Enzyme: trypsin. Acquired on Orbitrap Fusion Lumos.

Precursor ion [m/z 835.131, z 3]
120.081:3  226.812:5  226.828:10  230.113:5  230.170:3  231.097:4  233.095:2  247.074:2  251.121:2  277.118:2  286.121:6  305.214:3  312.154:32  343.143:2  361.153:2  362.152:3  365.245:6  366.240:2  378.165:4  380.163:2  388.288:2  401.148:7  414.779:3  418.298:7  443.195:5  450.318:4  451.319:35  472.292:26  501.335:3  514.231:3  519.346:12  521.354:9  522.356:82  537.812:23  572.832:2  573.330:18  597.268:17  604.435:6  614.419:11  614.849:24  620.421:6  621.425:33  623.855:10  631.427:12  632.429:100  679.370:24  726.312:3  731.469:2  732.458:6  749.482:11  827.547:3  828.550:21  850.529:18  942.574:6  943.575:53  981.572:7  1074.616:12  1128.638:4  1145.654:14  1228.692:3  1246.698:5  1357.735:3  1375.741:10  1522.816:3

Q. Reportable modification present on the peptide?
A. Yes, it bears a TMTpro tag on the N-terminus and a TMTpro tag on K17.

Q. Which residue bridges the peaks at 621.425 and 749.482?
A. Between the peaks lies a gap of 128.057, matching glutamine (Q), for which the residue mass is 128.059.

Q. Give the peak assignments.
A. 451.32 is y(1) +K[TMTpro], 522.36 is y(2) +A, 621.43 is y(3) +V, 749.48 is y(4) +Q, 850.53 is y(5) +T, 981.57 is y(6) +M, 1128.64 is y(7) +F, 418.30 is b(1) +[TMTpro]-L, 519.35 is b(2) +T, 632.43 is b(3) +I, 828.55 is b(5) +PV, 943.58 is b(6) +D, 1074.62 is b(7) +M, 1145.65 is b(8) +A, 1246.70 is b(9) +T, 1375.74 is b(10) +E, 1522.82 is b(11) +F, 731.47 is y(4)-H2O, 732.46 is y(4)-NH3, 501.34 is b(2)-H2O, 614.42 is b(3)-H2O, 1228.69 is b(9)-H2O, 1357.74 is b(10)-H2O, 604.44 is a(3), 230.11 is internal-TQ, 231.10 is internal-TE, 233.10 is internal-MT, 247.07 is internal-DM, 277.12 is internal-EF, 312.15 is internal-PVD, 343.14 is internal-MTQ-H2O, 361.15 is internal-MTQ, 362.15 is internal-FMT-H2O, 378.17 is internal-TEF, 380.16 is internal-FMT, 443.20 is internal-PVDM, 514.23 is internal-PVDMA, 120.08 is imm F, 305.21 is tag ion

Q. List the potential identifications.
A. [TMTpro]-LTIPVDMATEFMTQVAK[TMTpro]
Est. probability: 0.99

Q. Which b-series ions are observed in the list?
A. b1, b2, b3, b5, b6, b7, b8, b9, b10 and b11.

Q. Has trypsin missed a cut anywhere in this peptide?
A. None were missed.

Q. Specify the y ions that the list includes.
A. y1, y2, y3, y4, y5, y6 and y7.

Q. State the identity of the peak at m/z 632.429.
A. The m/z 632.429 peak is b(3), meaning the first 3 residues (LTI), charge 1+.